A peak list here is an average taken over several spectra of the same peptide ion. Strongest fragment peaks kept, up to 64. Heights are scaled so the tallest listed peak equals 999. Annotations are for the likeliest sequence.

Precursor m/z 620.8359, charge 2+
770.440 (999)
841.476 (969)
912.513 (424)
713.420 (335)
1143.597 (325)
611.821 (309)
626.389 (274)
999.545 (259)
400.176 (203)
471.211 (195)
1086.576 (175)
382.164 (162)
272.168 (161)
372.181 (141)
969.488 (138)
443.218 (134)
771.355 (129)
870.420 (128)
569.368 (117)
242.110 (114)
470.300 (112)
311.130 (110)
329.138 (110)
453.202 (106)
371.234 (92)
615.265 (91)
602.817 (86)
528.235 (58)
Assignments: {"272.168": "y2 +PR", "371.234": "y3 +V", "470.300": "y4 +V", "569.368": "y5 +V", "626.389": "y6 +G", "713.420": "y7 +S", "770.440": "y8 +G", "841.476": "y9 +A", "912.513": "y10 +A", "999.545": "y11 +S", "1086.576": "y12 +S", "1143.597": "y13 +G", "242.110": "b3 +PGS", "329.138": "b4 +S", "400.176": "b5 +A", "471.211": "b6 +A", "528.235": "b7 +G", "615.265": "b8 +S", "771.355": "b10 +GV", "870.420": "b11 +V", "969.488": "b12 +V", "311.130": "b4-H2O", "382.164": "b5-H2O", "453.202": "b6-H2O", "372.181": "a5", "443.218": "a6", "611.821": "precursor-H2O 2+"}
Best match: PGSSAAGSGVVVPR (secure)
Cleavages seen: 12 of 13
Residues the ladder does not order: P13-R14

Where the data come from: Organism(s): Zea mays. Spectra were acquired by CID fragmentation.